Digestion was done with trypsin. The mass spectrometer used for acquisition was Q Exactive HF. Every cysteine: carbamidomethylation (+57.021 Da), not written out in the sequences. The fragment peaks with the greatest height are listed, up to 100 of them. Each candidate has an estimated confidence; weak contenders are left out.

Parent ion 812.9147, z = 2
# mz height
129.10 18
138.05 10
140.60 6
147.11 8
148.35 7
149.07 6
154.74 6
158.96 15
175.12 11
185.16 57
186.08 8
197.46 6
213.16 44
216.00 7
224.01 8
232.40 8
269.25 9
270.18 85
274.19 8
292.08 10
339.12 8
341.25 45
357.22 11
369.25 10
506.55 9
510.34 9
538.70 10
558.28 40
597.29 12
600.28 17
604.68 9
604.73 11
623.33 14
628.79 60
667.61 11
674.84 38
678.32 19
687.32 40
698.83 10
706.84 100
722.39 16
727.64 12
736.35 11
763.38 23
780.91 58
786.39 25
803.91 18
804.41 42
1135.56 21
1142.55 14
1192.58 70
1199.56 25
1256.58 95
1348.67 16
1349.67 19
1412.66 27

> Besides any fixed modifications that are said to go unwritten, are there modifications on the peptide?
Affirmative: oxidation on M15.

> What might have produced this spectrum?
#1 VIGVGGGGGNAVEHM[Oxidation]VR	almost certain, 99%

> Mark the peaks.
175.12: y1
185.16: a2
213.16: b2
270.18: b3
274.19: y2
341.25: a4
357.22: y3-CH4SO
369.25: b4
558.28: y4
600.28: y12(2+)
623.33: y5-CH4SO
628.79: y13(2+)
674.84: y15-CH4SO(2+)
678.32: y14(2+)
687.32: y5
706.84: y15(2+)
722.39: y6-CH4SO
763.38: y16(2+)
780.91: precursor-CH4SO(2+)
786.39: y6
803.91: precursor-H2O(2+)
1135.56: y12-CH4SO
1192.58: y13-CH4SO
1199.56: y12
1256.58: y13
1348.67: y15-CH4SO
1349.67: y15-CH4SO M+1
1412.66: y15

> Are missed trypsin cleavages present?
No missed cleavages.

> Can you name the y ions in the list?
y1, y2, y4, y5, y6, y12, y13, y14, y15 and y16.

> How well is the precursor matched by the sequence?
Calc. m/z 812.9148, error -0.2 ppm.

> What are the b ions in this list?
b2, b3 and b4.